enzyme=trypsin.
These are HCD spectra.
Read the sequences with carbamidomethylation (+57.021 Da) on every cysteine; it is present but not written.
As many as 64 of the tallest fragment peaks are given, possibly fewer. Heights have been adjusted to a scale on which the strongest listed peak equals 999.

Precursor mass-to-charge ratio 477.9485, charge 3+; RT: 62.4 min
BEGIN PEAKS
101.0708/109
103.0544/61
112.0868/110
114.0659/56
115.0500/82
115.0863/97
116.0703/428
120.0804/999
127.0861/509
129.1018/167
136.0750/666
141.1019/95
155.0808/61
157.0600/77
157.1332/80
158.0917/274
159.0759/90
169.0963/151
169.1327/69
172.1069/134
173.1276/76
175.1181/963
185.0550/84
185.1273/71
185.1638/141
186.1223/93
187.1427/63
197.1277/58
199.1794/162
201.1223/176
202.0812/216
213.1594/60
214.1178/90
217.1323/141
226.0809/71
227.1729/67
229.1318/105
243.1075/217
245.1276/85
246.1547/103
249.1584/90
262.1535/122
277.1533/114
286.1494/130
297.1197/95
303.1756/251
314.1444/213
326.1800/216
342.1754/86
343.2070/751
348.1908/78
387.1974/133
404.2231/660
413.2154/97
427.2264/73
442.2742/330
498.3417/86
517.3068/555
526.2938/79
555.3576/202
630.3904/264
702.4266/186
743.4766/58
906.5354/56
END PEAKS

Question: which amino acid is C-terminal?
R, arginine.

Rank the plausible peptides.
VNQAIYLLITGAR - confident

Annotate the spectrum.
imm Q 101.0708
imm R-NH3 112.0868
imm Y 136.0750
y1-NH3 158.0917
y1 175.1181
a2 186.1223
b2 214.1178
y2 246.1547
y3-NH3 286.1494
y3 303.1756
int(NQA) 314.1444
b3 342.1754
int(AIY) 348.1908
y4-NH3 387.1974
y4 404.2231
b4 413.2154
int(NQAI) 427.2264
y5 517.3068
b5 526.2938
y6 630.3904
y7 743.4766
y8 906.5354

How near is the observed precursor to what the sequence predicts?
The m/z calculates to 477.9488, so the error is -0.6 ppm.

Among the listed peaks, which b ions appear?
b2, b3, b4 and b5.

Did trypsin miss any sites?
No site was missed.

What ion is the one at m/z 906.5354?
Assignment for m/z 906.5354: y8, i.e. the last 8 residues (YLLITGAR), charge 1+.